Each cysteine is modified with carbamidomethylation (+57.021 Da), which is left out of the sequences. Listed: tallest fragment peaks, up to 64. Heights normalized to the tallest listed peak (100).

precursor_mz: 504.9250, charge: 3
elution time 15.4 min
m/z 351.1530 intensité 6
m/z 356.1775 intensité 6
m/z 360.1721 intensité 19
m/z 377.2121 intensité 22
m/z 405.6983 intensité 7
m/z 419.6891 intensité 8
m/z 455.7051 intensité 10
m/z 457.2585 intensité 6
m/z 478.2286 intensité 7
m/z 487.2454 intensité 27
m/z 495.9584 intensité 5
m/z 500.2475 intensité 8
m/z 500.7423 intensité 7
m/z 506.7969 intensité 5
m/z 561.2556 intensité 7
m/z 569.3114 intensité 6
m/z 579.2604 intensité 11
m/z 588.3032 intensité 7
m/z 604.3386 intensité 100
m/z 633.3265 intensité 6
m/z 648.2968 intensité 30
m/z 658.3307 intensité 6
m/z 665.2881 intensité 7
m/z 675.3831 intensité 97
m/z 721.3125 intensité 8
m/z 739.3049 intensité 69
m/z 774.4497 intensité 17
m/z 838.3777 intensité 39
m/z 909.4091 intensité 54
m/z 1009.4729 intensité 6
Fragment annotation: 377.21: y3; 604.34: y5; 675.38: y6; 774.45: y7; 478.23: b4; 739.30: b6; 838.38: b7; 419.69: b7(2+); 909.41: b8; 648.30: y11-18(2+)
Top candidate: AKDYTCVAVQTTR
Match confidence: 90%
Close rivals: none close
Mass error: +8.5 ppm | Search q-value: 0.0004 | Protein match: EGF-like domain-containing protein (P43SY_007673, A0AAD5M4S1) | Measured neutral mass: 1511.753 Da | Order not fixed by the main ion series: A1-Y4, T5-C6, V9-Q10, T11-R13

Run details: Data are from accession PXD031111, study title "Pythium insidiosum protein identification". This sample is of Pythium sp. PV So7 origin. The sample: strain: Pi-S; material: cell-free culture filtrate; medium: Sabouraud dextrose broth; time: 7 days; treatment: 37 °C (body temperature). Peptides were produced with trypsin as the protease. Instrument used: Bruker Daltonics micrOTOF series.